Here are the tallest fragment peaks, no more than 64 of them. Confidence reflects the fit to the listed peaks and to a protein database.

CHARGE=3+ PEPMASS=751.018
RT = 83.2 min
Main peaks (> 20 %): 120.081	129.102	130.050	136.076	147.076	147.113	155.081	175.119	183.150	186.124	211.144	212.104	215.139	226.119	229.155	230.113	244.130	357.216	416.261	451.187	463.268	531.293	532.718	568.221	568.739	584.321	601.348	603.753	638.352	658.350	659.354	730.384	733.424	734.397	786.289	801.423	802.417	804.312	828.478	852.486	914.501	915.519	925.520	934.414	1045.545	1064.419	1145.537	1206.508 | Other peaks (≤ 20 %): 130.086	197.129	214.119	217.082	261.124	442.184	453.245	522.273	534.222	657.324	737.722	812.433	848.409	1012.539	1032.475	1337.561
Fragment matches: {"136.076": "imm Y", "175.119": "y1", "416.261": "y4", "442.184": "b8-H2O++", "451.187": "b8++", "531.293": "y5", "532.718": "b9++", "603.753": "b11++", "659.354": "y6", "730.384": "y7", "801.423": "y8", "804.312": "b7", "914.501": "y9", "1045.545": "y10", "1064.419": "b9", "1206.508": "b11", "1337.561": "b12"}
What it could be:
  (carb)-ADRDESSPYAAMLAAQDVAAR	toss-up
Neutral mass: 2250.032 Da

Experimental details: Sample origin: Sporothrix sp. Digested with trypsin. Spectra were acquired by HCD fragmentation; the instrument was Orbitrap Exploris 480.